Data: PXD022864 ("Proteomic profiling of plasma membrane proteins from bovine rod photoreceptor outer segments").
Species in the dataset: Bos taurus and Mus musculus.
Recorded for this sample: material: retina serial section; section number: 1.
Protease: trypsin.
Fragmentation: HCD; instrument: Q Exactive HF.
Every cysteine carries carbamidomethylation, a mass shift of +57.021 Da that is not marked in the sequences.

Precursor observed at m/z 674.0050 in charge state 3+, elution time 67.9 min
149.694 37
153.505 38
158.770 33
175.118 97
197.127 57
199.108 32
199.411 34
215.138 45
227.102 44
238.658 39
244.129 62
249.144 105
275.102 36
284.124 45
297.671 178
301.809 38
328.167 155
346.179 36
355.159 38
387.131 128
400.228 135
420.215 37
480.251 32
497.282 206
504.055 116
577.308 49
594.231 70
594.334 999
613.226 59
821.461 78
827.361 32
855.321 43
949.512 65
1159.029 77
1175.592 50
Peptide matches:
  LTMLPECPEGAGGLPPPQR [very likely]
Mods: only the fixed ones | Calculated mass: 2018.9918 Da | Intensity explained: 78% | Backbone bonds with an ion: 8 of 18 | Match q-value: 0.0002
Fragment annotation: 175.118 -> y1, 400.228 -> y3, 497.282 -> y4, 249.144 -> y4²⁺, 594.334 -> y5, 297.671 -> y5²⁺, 821.461 -> y8, 949.512 -> y10, 215.138 -> b2, 346.179 -> b3, 480.251 -> y4-NH3, 577.308 -> y5-NH3, 197.127 -> b2-H2O, 328.167 -> b3-H2O, 199.108 -> internal PE-CO, 227.102 -> internal PE, 284.124 -> internal PEG, 355.159 -> internal PEGA, 387.131 -> internal PEC, 613.226 -> internal PECPE